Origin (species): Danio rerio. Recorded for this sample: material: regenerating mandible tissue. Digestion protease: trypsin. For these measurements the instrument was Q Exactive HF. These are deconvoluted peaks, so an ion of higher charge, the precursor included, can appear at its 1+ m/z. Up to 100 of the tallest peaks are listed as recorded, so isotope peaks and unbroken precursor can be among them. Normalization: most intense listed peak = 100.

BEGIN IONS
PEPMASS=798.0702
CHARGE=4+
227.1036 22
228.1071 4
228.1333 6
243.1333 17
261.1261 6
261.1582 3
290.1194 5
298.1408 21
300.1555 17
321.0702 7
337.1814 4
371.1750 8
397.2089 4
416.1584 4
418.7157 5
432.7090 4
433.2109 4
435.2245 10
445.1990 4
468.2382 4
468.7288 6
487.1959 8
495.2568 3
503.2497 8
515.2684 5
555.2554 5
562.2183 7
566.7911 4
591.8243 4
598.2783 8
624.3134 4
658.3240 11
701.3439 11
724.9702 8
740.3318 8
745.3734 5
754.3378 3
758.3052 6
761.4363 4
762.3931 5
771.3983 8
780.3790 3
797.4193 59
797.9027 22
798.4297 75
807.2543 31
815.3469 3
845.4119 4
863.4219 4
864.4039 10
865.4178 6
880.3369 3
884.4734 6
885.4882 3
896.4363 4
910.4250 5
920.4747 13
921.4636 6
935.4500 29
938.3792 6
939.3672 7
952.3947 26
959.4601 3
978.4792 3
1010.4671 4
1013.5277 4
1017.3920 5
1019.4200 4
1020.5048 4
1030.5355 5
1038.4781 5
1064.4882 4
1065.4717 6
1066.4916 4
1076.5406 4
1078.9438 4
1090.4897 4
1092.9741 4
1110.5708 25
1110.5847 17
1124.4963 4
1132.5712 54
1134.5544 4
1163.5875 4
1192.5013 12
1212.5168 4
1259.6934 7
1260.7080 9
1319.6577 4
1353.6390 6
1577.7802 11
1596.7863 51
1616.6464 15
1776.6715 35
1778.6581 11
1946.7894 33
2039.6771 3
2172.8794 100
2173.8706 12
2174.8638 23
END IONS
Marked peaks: 598.28: y5; 758.31: y6 +C(cam); 952.39: y7 +H(cam); 1065.47: y8 +I; 1616.65: y12; 1776.67: y13 +C(cam); 938.38: y14^2 +V; 1946.79: y15 +A; 2172.88: y17 +PE; 724.97: y17^3; 416.16: b4; 487.20: b5 +A; 807.25: b7 +C(cam)C(cam); 1017.39: b9 +PL; 880.34: y13-NH3^2; 298.14: int PEA; 300.16: int EAV; 371.18: int C(cam)PL; 397.21: int PEAV; 2173.87: y17 M+1; 2174.86: y17 M+2
Likeliest peptide: DGGWAC(cam)C(cam)PLPEAVC(cam)C(cam)EDFIH(cam)C(cam)C(cam)PHGK
Estimated confidence: 0.90
Elemental formula: C132H193N39O42S6 | Mass error: +0.9 ppm | Explained intensity: 34% | Taxon: Danio rerio